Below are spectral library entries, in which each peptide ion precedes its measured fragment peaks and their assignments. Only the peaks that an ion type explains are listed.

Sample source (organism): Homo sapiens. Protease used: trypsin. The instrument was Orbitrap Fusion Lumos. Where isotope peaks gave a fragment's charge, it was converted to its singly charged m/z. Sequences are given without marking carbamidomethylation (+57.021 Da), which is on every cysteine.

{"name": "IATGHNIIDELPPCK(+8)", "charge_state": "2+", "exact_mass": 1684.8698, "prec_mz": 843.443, "peak_list": [[412.21,15,"y3"],[480.26,8,"b5"],[509.26,100,"y4"],[594.30,12,"b6"],[707.38,13,"b7"],[751.38,14,"y6"],[866.41,11,"y7"],[935.50,12,"b9"],[979.50,13,"y8"],[1064.54,18,"b10"],[1092.59,13,"y9"],[1177.62,65,"b11"],[1206.63,25,"y10"]]}
P(correct): 0.99

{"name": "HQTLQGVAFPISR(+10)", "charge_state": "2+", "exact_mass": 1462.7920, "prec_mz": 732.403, "peak_list": [[110.07,4,"imm H"],[249.10,2,"b2-NH3"],[266.13,10,"b2"],[367.18,2,"b3"],[482.30,3,"y4"],[608.32,2,"b5"],[629.37,1,"y5"],[654.87,1,"y12-H2O²⁺"],[700.41,4,"y6"],[723.40,5,"parent-H2O²⁺"],[856.50,6,"y8"],[984.55,4,"y9"],[1097.64,4,"y10"],[1198.69,21,"y11"],[1326.75,3,"y12"],[1463.81,100,"parent"]]}
P(correct): 0.99

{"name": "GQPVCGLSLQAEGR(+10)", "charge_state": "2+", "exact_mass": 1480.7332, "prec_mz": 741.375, "peak_list": [[169.06,4,"b2-NH3"],[169.13,16,"int(PV-CO)"],[185.13,4,"y1"],[186.09,8,"b2"],[197.13,10,"int(PV)"],[232.11,2,"int(VC-CO)"],[242.15,5,"y2"],[260.11,4,"int(VC)"],[283.14,3,"b3"],[331.14,2,"int(CGL)"],[357.16,3,"int(PVC)"],[371.19,2,"y3"],[414.18,2,"int(PVCG)"],[442.23,4,"y4"],[527.26,3,"int(PVCGL)"],[542.25,2,"y10-NH3²⁺"],[570.29,4,"y5"],[683.37,5,"y6"],[770.40,15,"y7"],[883.49,3,"y8"],[940.51,20,"y9"],[1100.54,68,"y10"],[1199.61,9,"y11"],[1296.66,100,"y12"]]}
P(correct): 0.99

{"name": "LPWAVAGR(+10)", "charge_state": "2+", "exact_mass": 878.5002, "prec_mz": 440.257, "peak_list": [[143.12,8,"int(AV-CO)"],[159.09,7,"imm W"],[171.11,3,"int(AV)"],[183.15,10,"a2"],[185.13,3,"y1"],[211.14,8,"b2"],[256.14,10,"int(PW-CO)"],[284.14,14,"int(PW)"],[313.19,6,"y3"],[335.19,2,"y6²⁺"],[355.18,6,"int(PWA)"],[397.22,3,"b3"],[412.25,16,"y4"],[468.26,3,"b4"],[483.29,56,"y5"],[652.34,8,"y6-NH3"],[669.37,76,"y6"],[766.42,100,"y7"]]}
P(correct): 0.99